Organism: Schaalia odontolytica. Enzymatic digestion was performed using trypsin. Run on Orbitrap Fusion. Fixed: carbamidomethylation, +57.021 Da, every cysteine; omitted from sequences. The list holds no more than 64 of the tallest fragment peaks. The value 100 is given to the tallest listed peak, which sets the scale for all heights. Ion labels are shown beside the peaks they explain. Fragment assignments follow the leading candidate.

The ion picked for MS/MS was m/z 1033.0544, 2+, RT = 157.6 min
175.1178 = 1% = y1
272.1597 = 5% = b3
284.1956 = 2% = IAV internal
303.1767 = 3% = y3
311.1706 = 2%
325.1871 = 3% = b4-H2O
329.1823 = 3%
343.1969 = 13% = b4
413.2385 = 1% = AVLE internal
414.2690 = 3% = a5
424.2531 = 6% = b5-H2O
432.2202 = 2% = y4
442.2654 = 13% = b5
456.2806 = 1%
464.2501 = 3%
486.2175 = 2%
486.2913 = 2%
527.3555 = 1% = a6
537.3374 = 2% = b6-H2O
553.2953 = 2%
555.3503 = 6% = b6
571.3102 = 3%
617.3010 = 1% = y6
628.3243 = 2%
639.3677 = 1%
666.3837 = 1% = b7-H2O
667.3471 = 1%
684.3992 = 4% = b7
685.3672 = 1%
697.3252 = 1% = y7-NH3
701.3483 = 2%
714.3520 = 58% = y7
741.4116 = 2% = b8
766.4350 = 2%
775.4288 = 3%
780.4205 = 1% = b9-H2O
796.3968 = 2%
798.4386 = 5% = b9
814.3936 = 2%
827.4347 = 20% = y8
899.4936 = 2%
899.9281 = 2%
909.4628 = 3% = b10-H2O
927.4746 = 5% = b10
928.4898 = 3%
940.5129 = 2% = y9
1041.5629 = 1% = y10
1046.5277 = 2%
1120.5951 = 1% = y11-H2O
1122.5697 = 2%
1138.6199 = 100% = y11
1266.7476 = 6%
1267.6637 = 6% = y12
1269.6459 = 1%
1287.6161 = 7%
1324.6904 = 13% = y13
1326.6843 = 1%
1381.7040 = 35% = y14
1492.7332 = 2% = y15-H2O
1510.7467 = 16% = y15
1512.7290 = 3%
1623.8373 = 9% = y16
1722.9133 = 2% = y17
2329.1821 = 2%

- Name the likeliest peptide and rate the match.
  SAIAVLEGGEPTIIPNAEGAR
Estimated confidence: very high, 99%